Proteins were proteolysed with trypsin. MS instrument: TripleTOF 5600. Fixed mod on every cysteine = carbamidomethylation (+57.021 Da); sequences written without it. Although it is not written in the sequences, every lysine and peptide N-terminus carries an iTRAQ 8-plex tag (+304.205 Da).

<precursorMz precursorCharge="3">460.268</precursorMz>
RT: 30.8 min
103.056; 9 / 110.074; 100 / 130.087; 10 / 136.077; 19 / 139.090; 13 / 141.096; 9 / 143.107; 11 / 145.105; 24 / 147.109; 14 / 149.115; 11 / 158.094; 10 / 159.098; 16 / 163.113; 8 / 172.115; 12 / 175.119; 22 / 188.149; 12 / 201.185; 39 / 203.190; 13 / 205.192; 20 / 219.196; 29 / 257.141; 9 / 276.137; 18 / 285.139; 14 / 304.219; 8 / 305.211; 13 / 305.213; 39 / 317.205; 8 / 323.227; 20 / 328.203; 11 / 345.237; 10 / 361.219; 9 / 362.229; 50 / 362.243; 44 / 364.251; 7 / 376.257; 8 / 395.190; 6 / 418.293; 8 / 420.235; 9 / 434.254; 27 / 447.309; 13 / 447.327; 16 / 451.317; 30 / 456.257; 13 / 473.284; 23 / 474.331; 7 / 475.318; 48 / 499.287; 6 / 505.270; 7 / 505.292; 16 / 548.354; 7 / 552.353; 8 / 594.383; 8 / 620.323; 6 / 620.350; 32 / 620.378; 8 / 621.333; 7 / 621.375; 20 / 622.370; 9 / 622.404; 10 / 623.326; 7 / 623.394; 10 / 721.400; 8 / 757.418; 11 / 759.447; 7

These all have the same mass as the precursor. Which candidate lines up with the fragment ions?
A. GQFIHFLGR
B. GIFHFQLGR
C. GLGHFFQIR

Best fit: B

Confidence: confident, 99%
Marked peaks:
110.07  H immonium
158.09  y1-NH3
175.12  y1
305.21  whole tag
328.20  y3-NH3
362.23  b1
447.33  a2
456.26  y4-NH3
473.28  y4
475.32  b2
594.38  a3
620.35  y5
757.42  y6
759.45  b4